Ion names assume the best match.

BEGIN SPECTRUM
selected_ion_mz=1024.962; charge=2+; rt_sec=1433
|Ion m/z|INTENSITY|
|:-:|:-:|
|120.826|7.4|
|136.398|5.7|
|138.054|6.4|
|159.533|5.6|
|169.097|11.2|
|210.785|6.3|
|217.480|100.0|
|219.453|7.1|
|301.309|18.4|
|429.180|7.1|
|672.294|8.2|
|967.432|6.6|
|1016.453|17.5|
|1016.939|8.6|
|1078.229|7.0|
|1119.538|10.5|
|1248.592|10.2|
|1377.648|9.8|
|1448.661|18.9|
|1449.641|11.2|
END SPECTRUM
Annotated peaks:
1119.538 y9
1248.592 y10 +E
1448.661 y12 +AE
169.097 b2 +PA
429.180 b4 +ME
967.432 y17-H2O++
1016.453 parent-NH3++
Candidate peptides: {"PAMETAAEENTEQSQERK": 0.90}
Mods: none
Backbone bonds with an ion: 5 of 17
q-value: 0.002
Organism: Mus musculus
Observed mass: 2047.909 Da

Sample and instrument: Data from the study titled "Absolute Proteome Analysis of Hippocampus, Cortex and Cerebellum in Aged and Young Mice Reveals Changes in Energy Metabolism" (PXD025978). In terms of species, the sample is from Mus musculus. Recorded for this sample: strain: C57BL/10J; extract: SDS lysate, MED FASP LysC and trypsin digest. Proteolytic enzyme: trypsin. Run on Q Exactive HF, fragmented with HCD.